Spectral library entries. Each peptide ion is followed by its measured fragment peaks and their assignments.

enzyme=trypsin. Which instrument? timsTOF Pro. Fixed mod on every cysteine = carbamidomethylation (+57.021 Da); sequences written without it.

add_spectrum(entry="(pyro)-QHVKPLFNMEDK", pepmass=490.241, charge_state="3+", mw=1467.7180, mz=np.array([213.129, 250.097, 274.184, 302.087, 316.095, 319.063, 339.239, 343.700, 348.161, 373.166, 376.115, 391.070, 391.089, 391.176, 403.229, 423.606, 440.200, 441.289, 442.191, 468.296, 476.267, 479.120, 522.216, 528.250, 540.280, 543.106, 544.325, 573.298, 577.162, 601.347, 619.233, 620.231, 636.256, 637.260, 687.395, 691.380, 707.216, 783.322, 835.352, 993.446]), relInt=np.array([246, 328, 208, 219, 246, 222, 314, 281, 576, 507, 260, 219, 225, 833, 217, 206, 205, 250, 214, 266, 292, 259, 999, 442, 270, 208, 547, 249, 270, 309, 279, 355, 677, 706, 344, 235, 266, 812, 220, 447]), assignment=["", "", "", "", "", "", "", "b6(2+)", "b3", "y3-18", "", "", "", "y3", "", "", "", "", "", "", "", "", "y4", "", "", "", "", "", "", "", "y5-17", "", "y5", "", "", "", "", "y6", "", ""])
Posterior probability: 99%